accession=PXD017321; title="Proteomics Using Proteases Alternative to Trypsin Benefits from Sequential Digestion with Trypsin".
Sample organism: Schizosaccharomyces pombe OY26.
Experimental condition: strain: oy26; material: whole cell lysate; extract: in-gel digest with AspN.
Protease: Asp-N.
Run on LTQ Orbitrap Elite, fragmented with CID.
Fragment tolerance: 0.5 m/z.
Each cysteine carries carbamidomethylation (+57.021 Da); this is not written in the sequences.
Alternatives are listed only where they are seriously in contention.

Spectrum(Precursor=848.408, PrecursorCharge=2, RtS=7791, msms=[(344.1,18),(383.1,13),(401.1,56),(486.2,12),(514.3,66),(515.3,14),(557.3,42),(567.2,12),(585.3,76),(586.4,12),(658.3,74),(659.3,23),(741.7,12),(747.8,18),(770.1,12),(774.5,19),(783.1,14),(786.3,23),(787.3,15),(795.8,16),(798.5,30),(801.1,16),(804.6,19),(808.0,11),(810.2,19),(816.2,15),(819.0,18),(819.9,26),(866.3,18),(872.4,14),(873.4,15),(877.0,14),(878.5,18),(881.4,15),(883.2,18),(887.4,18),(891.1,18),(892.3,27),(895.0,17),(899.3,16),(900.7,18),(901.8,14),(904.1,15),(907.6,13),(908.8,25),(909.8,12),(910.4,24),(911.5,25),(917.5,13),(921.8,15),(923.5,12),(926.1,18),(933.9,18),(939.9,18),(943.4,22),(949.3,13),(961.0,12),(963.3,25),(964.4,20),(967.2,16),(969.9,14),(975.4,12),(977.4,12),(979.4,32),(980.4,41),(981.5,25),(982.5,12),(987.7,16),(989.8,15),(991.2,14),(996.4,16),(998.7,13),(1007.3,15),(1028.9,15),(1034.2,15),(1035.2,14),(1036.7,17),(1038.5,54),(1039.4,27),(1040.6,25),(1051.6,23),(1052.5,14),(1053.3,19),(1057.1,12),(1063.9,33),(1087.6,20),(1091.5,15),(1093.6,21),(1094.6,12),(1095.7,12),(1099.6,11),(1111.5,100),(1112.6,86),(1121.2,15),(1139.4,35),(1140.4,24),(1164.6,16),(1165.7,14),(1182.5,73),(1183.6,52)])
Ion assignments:
- 557.3: y5
- 658.3: y6 +T
- 786.3: y7 +Q
- 1111.5: y10 +PDL
- 1182.5: y11 +A
- 344.1: b3 +[Acetyl]-DEG
- 401.1: b4 +G
- 514.3: b5 +I
- 585.3: b6 +A
- 910.4: b9 +PDL
- 1038.5: b10 +Q
- 1139.4: b11 +T
- 881.4: y8-H2O
- 1164.6: y11-H2O
- 383.1: b4-H2O
- 567.2: b6-H2O
- 486.2: a5
- 515.3: b5 13C
- 586.4: b6 13C
- 659.3: y6 13C
- 787.3: y7 13C
- 1039.4: b10 13C
- 1112.6: y10 13C
- 1140.4: b11 13C
- 1165.7: y11-H2O 13C
- 1183.6: y11 13C
Sequence: [Acetyl]-DEGGIAPDLQTPQEAL (0.90)
Mods: acetylation on the N-terminus; Formula: C72H114N18O29; Calculated monoisotopic mass: 1694.7999 Da; Share of listed intensity explained: 43%; Backbone bonds with an ion: 7 of 15; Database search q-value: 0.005; Taxon: Schizosaccharomyces pombe; Neutral mass: 1694.801 Da